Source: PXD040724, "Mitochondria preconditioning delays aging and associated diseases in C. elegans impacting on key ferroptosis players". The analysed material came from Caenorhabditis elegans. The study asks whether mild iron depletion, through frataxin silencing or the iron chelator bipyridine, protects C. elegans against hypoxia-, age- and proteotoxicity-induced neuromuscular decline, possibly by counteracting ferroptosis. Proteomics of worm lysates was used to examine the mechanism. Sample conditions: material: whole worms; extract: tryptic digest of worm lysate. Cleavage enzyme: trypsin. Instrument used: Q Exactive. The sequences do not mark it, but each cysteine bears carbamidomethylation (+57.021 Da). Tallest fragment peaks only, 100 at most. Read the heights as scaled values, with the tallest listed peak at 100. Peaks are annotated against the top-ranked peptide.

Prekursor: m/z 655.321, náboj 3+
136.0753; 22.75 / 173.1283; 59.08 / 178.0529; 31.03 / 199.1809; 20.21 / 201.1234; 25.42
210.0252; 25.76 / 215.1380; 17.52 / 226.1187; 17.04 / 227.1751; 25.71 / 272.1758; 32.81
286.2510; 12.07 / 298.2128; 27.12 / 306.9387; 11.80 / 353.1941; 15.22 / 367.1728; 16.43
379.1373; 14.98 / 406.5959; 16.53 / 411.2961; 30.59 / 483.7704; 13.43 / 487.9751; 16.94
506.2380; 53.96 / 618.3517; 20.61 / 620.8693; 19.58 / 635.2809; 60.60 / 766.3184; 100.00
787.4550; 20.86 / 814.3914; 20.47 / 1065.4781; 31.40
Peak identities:
a2 173.1283
b2 201.1234
internal PQ 226.1187
y4 506.2380
y5 635.2809
y6 766.3184
y9 1065.4781
Peptide matches:
1. TVPQSSSVIDALMEMEAR - 0.90
Mods: none
Elemental formula: C81H138N22O30S2
Organism: Caenorhabditis elegans
Precursor neutral mass: 1962.941 Da